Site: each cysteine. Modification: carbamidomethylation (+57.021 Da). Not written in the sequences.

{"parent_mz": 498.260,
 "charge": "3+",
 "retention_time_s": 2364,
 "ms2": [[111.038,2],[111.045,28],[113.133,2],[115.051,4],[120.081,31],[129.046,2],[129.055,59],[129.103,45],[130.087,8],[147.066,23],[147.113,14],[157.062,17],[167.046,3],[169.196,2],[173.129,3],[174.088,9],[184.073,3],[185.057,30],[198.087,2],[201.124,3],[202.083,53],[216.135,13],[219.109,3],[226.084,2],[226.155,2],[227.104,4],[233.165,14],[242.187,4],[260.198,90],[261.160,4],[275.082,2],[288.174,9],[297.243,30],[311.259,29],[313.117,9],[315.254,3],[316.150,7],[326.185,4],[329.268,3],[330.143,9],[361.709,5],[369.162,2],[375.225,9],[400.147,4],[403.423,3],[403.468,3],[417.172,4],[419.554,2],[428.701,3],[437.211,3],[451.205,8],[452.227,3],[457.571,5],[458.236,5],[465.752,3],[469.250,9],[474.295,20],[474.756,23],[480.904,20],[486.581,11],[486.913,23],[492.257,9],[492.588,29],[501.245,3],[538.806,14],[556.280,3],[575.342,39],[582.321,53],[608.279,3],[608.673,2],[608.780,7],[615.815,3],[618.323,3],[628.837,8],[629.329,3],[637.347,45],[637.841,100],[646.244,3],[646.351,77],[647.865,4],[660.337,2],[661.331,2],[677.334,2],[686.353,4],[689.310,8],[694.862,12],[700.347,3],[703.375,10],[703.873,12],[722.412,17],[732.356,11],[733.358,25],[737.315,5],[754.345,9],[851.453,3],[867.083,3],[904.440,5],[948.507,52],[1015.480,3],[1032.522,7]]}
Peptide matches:
#1 SNQSKPEFTVDLK: 0.99
Modified residues: none | Share of listed intensity explained: 68% | Bonds covered: 12 of 12 | Taxon: Homo sapiens | Neutral mass: 1491.758 Da
Fragment annotation:
120.081 imm. F
129.103 y(1)-H2O
130.087 y(1)-NH3
147.113 y(1)
173.129 internal-TV-CO
174.088 a(2)
184.073 b(2)-H2O
185.057 b(2)-NH3
201.124 internal-TV
202.083 b(2)
216.135 internal-SK
226.155 internal-KP
227.104 internal-PE
242.187 y(2)-H2O
260.198 y(2)
288.174 y(5)^2
313.117 b(3)-NH3
316.150 internal-TVD
330.143 b(3)
361.709 y(6)^2
375.225 y(3)
400.147 b(4)-NH3
417.172 b(4)
451.205 b(8)-NH3^2
458.236 internal-NQSK
465.752 y(8)-H2O^2
469.250 y(12)^3
474.295 y(4)
474.756 y(8)^2
492.257 precursor-H2O^3
492.588 precursor-NH3^3
501.245 b(9)-H2O^2
538.806 y(9)^2
575.342 y(5)
582.321 y(10)^2
608.780 b(11)-NH3^2
637.347 y(11)-H2O^2
637.841 y(11)-NH3^2
646.351 y(11)^2
694.862 y(12)-NH3^2
703.375 y(12)^2
703.873 y(12)^2 isotope
722.412 y(6)
754.345 b(7)-NH3
851.453 y(7)
948.507 y(8)

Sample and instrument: Organism: Homo sapiens. Peptides were fragmented with HCD.